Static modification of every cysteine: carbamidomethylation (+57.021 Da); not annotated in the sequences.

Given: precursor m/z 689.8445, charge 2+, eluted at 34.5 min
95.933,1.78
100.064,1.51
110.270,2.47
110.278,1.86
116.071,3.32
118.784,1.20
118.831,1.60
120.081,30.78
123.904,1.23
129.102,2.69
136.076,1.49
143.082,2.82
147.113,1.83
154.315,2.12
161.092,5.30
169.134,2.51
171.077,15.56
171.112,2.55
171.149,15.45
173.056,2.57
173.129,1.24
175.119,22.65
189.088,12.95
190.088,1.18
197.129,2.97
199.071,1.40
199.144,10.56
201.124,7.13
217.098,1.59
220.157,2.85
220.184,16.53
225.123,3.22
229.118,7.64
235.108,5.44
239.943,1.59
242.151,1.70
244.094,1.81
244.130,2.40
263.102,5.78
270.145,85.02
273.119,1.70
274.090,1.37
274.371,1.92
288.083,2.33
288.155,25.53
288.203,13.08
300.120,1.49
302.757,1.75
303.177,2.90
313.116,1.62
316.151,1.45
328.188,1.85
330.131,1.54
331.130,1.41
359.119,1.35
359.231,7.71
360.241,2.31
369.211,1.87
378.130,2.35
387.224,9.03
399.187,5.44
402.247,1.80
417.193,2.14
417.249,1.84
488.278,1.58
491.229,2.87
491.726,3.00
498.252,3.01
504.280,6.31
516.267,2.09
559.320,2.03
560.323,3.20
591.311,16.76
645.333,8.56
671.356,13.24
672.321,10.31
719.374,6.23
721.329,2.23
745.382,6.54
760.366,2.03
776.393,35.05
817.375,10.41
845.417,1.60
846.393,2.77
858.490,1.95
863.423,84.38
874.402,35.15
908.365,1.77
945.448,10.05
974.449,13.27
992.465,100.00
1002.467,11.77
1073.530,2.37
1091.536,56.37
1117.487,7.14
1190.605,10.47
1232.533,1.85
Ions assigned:
992.465,y9
270.145,b3-H2O
863.423,y8
1091.536,y10
776.393,y7
288.155,b3
175.119,y1
591.311,y5
171.077,b2-H2O
171.149,int(VV-CO)
974.449,y9-H2O
288.203,y2
189.088,b2
199.144,int(VV)
1190.605,y11
387.224,b4
359.231,a4
229.118,int(VE)
201.124,int(TV)
504.280,y4
719.374,y6
161.092,a2
498.252,b5-H2O
846.393,y8-NH3
1073.530,y10-H2O
516.267,b5
369.211,b4-H2O
328.188,int(VVE)
417.249,y3
273.119,int(SGQ)
845.417,y8-H2O
316.151,int(VES)
173.129,int(TV-CO)
ID: STVVESGQSSEIR (99%)
Modifications: none | Theoretical neutral mass: 1377.6736 Da | Matched intensity: 68% | Bond coverage: 11 of 12 | From protein: Protein Obscurin (Obsc, A8DYP0) | Organism: Drosophila melanogaster | Measured neutral mass: 1377.674 Da | Order not shown by the fragments: S1-T2

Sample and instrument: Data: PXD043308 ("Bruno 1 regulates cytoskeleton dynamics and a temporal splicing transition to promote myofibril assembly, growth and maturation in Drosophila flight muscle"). Biological source: Drosophila melanogaster. Conditions of this sample: material: flight muscle. Proteolysis was carried out with trypsin. Mass spectrometer Q Exactive HF, fragmentation HCD.